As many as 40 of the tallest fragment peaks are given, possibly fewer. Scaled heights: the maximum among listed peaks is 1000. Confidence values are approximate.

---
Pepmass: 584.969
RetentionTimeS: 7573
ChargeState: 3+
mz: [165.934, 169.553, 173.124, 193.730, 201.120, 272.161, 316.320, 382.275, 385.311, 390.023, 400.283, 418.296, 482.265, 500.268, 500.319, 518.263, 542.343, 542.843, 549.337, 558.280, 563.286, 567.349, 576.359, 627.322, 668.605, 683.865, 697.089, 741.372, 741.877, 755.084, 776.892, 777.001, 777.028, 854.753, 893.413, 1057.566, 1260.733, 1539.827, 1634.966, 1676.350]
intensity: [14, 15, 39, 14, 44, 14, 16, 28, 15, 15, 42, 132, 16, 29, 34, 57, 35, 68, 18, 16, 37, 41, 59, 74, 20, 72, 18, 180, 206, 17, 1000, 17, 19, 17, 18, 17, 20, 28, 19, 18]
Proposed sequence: SLADLQNDEVAFRKF
Match confidence: fairly high, 90%
Modifications: none
Molecular formula: C78H121N21O25
Matched intensity: 68%
Cleavages seen: 5 of 14
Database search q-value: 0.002
Protein match: Small ribosomal subunit protein eS1 (RPS3A, P61247)
Residues: 70-84
Taxon: Homo sapiens
Assignments: {"201.120": "b2", "272.161": "b3", "482.265": "b5-H2O", "500.268": "b5", "518.263": "y13^3+", "563.286": "y9^2+", "627.322": "y10^2+", "683.865": "y11^2+", "741.372": "y12^2+", "741.877": "y12^2+ iso1", "776.892": "y13^2+"}

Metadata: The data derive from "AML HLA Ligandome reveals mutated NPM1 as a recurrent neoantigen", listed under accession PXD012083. The sample was sourced from Homo sapiens. Recorded for this sample: material: peripheral blood mononuclear cells; clinical group: acute myeloid leukemia; extract: HLA-bound peptides (immunoprecipitation). Was there a digestion step? No, the peptides were measured without protease treatment. Ions fragmented via CID.